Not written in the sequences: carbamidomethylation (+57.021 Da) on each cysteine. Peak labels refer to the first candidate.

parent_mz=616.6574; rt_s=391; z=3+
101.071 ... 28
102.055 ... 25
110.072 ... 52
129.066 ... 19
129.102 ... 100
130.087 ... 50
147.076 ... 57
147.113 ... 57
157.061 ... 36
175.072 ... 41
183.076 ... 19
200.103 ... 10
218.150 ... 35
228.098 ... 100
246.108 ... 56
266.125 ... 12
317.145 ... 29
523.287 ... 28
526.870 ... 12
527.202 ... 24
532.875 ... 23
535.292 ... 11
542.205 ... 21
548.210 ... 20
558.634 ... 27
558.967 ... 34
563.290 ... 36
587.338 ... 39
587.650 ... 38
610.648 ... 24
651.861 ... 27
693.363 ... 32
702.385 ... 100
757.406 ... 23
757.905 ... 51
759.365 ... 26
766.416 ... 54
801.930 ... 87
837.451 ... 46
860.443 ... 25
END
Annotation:
Imm-Q 101.071
Imm-E 102.055
y1-18 129.102
y1-17 130.087
a2 147.076
y1 147.113
b2-18 157.061
b2 175.072
int. AQ 200.103
y2 218.150
b3-18 228.098
b3 246.108
b4 317.145
y10^2+ 523.287
y16^3+ 558.634
y16^3+ isotope 558.967
y11^2+ 587.338
y17^3+ 587.650
precursor-18^3+ 610.648
y12^2+ 651.861
y13^2+ 702.385
y14-17^2+ 757.905
b15^2+ 759.365
y14^2+ 766.416
y15^2+ 801.930
y16^2+ 837.451
Suggested sequence: SSAAQTEKGGRTQSQLAK (0.99)
Precursor error: +0.4 ppm; Intensity explained: 79%; Backbone bonds with an ion: 11 of 17; Precursor neutral mass: 1846.950 Da; Stretches of unproven order: G9-Q15

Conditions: The analysed material came from Homo sapiens. Recorded for this sample: material: ejaculated spermatozoa. Ion dissociation was performed by HCD.